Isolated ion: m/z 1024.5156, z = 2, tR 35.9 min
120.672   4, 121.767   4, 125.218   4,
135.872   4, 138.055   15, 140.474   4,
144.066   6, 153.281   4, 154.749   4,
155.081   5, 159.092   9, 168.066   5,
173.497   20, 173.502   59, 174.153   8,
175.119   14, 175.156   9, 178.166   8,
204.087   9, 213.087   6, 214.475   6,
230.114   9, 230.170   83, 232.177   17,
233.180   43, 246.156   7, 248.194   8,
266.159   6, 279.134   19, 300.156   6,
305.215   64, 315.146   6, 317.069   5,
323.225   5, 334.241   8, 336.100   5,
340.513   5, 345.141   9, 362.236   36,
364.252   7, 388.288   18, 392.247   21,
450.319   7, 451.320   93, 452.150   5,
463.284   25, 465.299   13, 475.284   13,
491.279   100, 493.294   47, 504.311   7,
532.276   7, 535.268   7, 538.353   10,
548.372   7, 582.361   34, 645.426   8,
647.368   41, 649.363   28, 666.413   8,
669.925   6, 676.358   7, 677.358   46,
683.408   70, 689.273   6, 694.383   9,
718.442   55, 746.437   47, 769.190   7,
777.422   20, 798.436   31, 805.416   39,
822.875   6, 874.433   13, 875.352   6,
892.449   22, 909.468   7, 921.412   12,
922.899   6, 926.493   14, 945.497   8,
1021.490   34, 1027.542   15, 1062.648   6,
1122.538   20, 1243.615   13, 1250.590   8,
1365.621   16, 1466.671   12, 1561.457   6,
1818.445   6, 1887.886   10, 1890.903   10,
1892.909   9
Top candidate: [+304.2071]-GEWQSETQDTMK[+304.2071]
P(correct): 99%
Other contenders: nothing close
Modified residues: a TMTpro tag on the N-terminus and a TMTpro tag on K12
Molecular formula: C75[13C]14H140N18[15N]4O30S
Backbone bonds with an ion: 11 of 11
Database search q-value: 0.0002
Protein's organism: Rattus norvegicus
Observed mass: 2047.017 Da
Residues the ladder does not order: none
Labelled peaks:
m/z 159.092: Imm-W
m/z 230.114: int TQ
m/z 305.215: whole tag
m/z 315.146: int WQ
m/z 334.241: a1
m/z 345.141: int QSE
m/z 362.236: b1
m/z 451.320: y1
m/z 463.284: a2
m/z 491.279: b2
m/z 582.361: y2
m/z 649.363: a3
m/z 677.358: b3
m/z 683.408: y3
m/z 777.422: a4
m/z 798.436: y4
m/z 805.416: b4
m/z 874.433: b5-18
m/z 892.449: b5
m/z 909.468: y5-17
m/z 926.493: y5
m/z 1021.490: b6
m/z 1027.542: y6
m/z 1122.538: b7
m/z 1243.615: y8
m/z 1250.590: b8
m/z 1365.621: b9
m/z 1466.671: b10

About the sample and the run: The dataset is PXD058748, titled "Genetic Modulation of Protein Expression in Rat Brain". Sample origin: Rattus norvegicus. Conditions of this sample: material: whole brain. Proteins were subjected to digestion with trypsin. Mass spectrometer Orbitrap Fusion, fragmentation HCD.